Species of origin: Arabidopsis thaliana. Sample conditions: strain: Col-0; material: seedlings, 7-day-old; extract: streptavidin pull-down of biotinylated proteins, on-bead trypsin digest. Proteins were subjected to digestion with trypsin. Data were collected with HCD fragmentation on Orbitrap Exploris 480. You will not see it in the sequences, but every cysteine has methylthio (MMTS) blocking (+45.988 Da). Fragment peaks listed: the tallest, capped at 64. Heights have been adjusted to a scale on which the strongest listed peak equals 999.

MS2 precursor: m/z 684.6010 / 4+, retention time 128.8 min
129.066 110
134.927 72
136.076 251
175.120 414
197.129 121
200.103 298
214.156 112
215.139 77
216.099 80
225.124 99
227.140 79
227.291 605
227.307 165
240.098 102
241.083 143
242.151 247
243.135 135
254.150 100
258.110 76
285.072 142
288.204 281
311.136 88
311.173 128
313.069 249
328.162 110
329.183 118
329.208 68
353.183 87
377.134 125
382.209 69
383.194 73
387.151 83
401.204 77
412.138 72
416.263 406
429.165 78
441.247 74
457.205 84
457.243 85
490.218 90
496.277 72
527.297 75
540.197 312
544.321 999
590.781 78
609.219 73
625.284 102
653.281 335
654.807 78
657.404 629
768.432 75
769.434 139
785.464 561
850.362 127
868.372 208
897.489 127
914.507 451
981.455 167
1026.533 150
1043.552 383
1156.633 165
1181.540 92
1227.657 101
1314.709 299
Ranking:
#1 YCVQLSQIQAQISALEEQLQQIR (99%)
Molecular formula: C117H195N33O38S2
Calculated monoisotopic mass: 2734.3782 Da
Error: -1.2 ppm
Cleavages seen: 16 of 22
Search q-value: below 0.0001
Species: Homo sapiens
Observed mass: 2734.375 Da
Peak assignments:
  175.120 y1
  288.204 y2
  416.263 y3
  544.321 y4
  657.404 y5
  329.208 y5++
  785.464 y6
  914.507 y7
  1043.552 y8
  1156.633 y9
  1314.709 y11
  313.069 b2
  412.138 b3
  540.197 b4
  653.281 b5
  868.372 b7
  981.455 b8
  527.297 y4-NH3
  768.432 y6-NH3
  897.489 y7-NH3
  1026.533 y8-NH3
  850.362 b7-H2O
  285.072 a2
  625.284 a5
  200.103 internal-QA
  214.156 internal-QL-CO
  215.139 internal-LE-CO
  216.099 internal-SQ
  225.124 internal-LE-H2O
  240.098 internal-EQ-H2O
  242.151 internal-QL
  243.135 internal-LE
  258.110 internal-EQ
  311.173 internal-QLS-H2O
  328.162 internal-QAQ
  329.183 internal-QLS
  377.134 internal-CVQ
  387.151 internal-EEQ
  401.204 internal-SALE
  441.247 internal-QIQA
  457.243 internal-QLSQ
  490.218 internal-CVQL
  136.076 imm Y